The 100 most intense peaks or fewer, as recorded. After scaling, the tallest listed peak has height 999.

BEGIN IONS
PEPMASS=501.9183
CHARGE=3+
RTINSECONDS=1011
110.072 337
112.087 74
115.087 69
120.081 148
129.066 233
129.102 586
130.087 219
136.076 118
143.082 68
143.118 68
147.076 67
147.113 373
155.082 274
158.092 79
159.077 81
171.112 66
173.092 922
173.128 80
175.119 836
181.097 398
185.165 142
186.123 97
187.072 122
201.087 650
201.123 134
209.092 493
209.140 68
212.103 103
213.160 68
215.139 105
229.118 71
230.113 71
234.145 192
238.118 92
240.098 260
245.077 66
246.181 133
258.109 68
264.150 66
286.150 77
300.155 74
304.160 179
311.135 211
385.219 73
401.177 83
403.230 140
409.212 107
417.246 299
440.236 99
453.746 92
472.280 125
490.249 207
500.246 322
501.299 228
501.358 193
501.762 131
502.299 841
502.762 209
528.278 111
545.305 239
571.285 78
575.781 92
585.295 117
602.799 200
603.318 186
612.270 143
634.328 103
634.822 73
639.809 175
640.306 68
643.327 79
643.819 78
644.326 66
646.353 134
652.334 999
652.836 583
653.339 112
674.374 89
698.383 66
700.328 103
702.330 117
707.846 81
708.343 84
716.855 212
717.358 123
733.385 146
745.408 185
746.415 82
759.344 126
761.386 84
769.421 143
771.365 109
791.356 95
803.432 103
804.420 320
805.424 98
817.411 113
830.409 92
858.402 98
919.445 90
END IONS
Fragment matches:
- y1, 175.119
- y2, 304.160
- y3, 417.246
- y4, 545.305
- y5, 646.353
- y6, 733.385
- y7, 804.420
- y8, 919.445
- y10++, 602.799
- y11++, 652.334
- y12++, 716.855
- b2, 201.087
- b3, 300.155
- b5, 585.295
- b6, 700.328
- b7, 771.365
- b8, 858.402
- y1-NH3, 158.092
- y2-H2O, 286.150
- y4-NH3, 528.278
- y4-H2O++, 264.150
- y11-H2O++, 643.327
- y11-NH3++, 643.819
- y12-H2O++, 707.846
- y12-NH3++, 708.343
- a2, 173.092
- int(VER), 385.219
- int(ERN(+0.98)), 401.177
- int(VERN(+0.98)), 500.246
- imm(R-NH3), 112.087
- y11-NH3++ isotope, 644.326
- y11++ isotope, 652.836
- y11++ 2nd isotope, 653.339
- y12++ isotope, 717.358
- y7 isotope, 805.424
Proposed sequence: AEVERN(+0.98)ASTQLER [99%]
Mods: deamidation on N6; Molecular formula: C60H102N20O25; Share of listed intensity explained: 44%; From protein: Membrane protein (MXAN_5028, Q1D2E0); Position in protein: 103-115; Observed mass: 1502.733 Da

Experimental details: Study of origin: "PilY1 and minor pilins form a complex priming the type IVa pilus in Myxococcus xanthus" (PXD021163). Taxonomy: Myxococcus xanthus DK 1622. Experimental condition: strain: DK1622 derivative. Enzymatic digestion was performed using trypsin. Acquisition instrument: Q Exactive.